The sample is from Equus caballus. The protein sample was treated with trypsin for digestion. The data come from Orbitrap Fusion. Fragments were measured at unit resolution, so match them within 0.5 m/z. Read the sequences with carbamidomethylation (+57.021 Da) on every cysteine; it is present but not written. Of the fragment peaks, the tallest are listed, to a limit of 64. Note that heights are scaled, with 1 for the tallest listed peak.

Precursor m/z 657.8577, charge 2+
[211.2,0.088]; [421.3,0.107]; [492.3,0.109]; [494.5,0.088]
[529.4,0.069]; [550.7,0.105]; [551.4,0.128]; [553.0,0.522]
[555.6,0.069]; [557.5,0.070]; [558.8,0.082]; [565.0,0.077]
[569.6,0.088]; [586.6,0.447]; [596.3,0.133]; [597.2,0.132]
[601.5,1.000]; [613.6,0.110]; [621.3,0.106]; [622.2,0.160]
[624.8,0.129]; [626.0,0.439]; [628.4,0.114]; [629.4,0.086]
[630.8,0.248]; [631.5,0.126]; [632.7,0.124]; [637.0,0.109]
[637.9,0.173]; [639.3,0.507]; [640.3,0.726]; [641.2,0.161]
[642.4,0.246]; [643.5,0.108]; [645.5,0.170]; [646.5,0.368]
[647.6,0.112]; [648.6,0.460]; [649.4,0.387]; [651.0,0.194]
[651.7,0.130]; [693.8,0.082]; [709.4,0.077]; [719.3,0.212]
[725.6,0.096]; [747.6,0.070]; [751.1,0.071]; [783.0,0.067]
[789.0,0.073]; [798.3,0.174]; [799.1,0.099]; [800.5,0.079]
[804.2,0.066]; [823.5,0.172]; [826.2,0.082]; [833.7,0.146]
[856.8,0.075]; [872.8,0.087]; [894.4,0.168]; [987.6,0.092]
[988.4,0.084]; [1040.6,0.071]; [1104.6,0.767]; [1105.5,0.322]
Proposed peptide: LPPLANLSM(+15.99)SQK, 0.99
Molecular formula: C57H99N15O18S
Calculated monoisotopic mass: 1313.7013 Da
Error: -0.4 ppm
Explained intensity: 35%
Bonds covered: 7 of 11
Precursor neutral mass: 1313.701 Da
Assigned peaks: 211.2 b2, 421.3 b4, 492.3 b5, 553.0 y10(2+), 596.3 y5, 601.5 y11(2+), 648.6 precursor-H2O(2+), 709.4 y6, 719.3 b7, 823.5 y7, 894.4 y8, 1040.6 b10, 1104.6 y10, 1105.5 y10+i